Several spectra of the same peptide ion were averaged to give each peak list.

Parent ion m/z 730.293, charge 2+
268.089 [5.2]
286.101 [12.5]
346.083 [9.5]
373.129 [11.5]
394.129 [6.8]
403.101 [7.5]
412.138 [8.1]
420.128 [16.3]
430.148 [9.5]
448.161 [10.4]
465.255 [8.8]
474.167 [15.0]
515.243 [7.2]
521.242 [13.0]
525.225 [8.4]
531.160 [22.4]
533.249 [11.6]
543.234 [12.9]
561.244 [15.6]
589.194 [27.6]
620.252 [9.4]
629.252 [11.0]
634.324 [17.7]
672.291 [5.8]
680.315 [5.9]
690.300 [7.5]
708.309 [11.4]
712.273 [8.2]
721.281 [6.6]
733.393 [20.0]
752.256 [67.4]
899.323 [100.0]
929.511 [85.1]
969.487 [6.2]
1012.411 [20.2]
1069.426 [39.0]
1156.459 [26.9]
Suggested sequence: DSTSGLFYDC(+57.02)SAH (prob. 0.99)
Molecular formula: C61H86N16O24S
Share of listed intensity explained: 63%
Bonds covered: 8 of 12
Explained peaks:
b3-18 286.101
b4-18 373.129
b5-18 430.148
b5 448.161
y4 474.167
a6 533.249
b6-18 543.234
b6 561.244
y5 589.194
y11-18^2 620.252
y11^2 629.252
a7 680.315
b7-18 690.300
b7 708.309
p-18^2 721.281
y6 752.256
y7 899.323
y8 1012.411
y9 1069.426
y10 1156.459

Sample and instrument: The sample was sourced from Zea mays. Fragment ions were generated by CID.